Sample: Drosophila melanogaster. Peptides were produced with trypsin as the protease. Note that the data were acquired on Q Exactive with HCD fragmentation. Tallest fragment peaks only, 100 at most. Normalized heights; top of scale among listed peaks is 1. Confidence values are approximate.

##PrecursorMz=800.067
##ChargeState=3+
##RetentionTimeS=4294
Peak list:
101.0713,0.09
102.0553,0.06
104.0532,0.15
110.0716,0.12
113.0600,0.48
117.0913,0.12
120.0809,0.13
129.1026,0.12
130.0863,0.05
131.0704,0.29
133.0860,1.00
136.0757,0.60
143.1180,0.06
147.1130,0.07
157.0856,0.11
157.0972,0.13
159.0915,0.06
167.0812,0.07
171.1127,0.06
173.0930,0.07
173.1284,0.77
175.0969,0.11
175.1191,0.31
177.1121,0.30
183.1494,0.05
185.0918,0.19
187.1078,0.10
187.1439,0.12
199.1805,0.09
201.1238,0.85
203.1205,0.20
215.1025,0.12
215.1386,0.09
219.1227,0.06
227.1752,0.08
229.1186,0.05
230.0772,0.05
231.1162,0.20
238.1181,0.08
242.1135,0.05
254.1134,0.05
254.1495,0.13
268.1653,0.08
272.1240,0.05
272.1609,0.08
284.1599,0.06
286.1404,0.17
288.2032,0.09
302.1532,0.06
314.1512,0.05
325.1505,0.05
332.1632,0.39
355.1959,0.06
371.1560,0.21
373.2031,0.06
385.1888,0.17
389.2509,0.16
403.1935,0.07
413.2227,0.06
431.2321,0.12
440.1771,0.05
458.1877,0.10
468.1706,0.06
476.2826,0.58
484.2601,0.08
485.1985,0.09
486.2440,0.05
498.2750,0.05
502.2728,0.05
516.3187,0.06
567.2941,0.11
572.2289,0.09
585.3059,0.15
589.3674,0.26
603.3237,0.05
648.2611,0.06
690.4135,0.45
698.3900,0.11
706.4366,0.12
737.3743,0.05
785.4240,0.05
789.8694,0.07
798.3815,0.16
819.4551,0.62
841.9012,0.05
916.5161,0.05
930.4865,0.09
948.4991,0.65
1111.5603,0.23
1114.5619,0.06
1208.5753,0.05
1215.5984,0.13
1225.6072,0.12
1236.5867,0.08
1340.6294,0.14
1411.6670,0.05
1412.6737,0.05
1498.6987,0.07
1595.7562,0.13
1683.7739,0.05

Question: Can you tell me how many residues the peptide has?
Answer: 22 residues in total.

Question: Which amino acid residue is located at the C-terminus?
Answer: R = arginine.

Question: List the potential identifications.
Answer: TVMVATISPSADNYEETLSTLR, 99%

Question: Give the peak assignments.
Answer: [(175.1191, "y1"), (288.2032, "y2"), (389.2509, "y3"), (476.2826, "y4"), (589.3674, "y5"), (690.4135, "y6"), (819.4551, "y7"), (948.4991, "y8"), (1111.5603, "y9"), (1225.6072, "y10"), (1340.6294, "y11"), (1411.6670, "y12"), (1498.6987, "y13"), (1595.7562, "y14"), (798.3815, "y14^2"), (841.9012, "y15^2"), (201.1238, "b2"), (332.1632, "b3"), (431.2321, "b4"), (502.2728, "b5"), (603.3237, "b6"), (930.4865, "y8-18"), (1208.5753, "y10-17"), (789.8694, "y14-17^2"), (314.1512, "b3-18"), (413.2227, "b4-18"), (484.2601, "b5-18"), (585.3059, "b6-18"), (698.3900, "b7-18"), (785.4240, "b8-18"), (173.1284, "a2"), (143.1180, "int VA-28"), (157.0972, "int SP-28"), (167.0812, "int SP-18"), (171.1127, "int VA"), (173.0930, "int AT"), (185.0918, "int SP"), (187.1439, "int TI-28"), (203.1205, "int VM-28"), (215.1386, "int TI"), (230.0772, "int DN"), (231.1162, "int VM"), (254.1134, "int SPS-18"), (254.1495, "int VAT-18"), (272.1240, "int SPS"), (272.1609, "int VAT"), (302.1532, "int MVA"), (371.1560, "int PSAD"), (485.1985, "int PSADN"), (648.2611, "int PSADNY"), (102.0553, "imm(E)"), (104.0532, "imm(M)"), (136.0757, "imm(Y)"), (1412.6737, "y12+i")]

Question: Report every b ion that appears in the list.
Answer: b2, b3, b4, b5 and b6.

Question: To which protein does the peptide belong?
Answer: Kinesin heavy chain 73, isoform E (Khc-73, A0A0B4KFR5), residues 323 to 344; number of other genes with the same peptide: 1.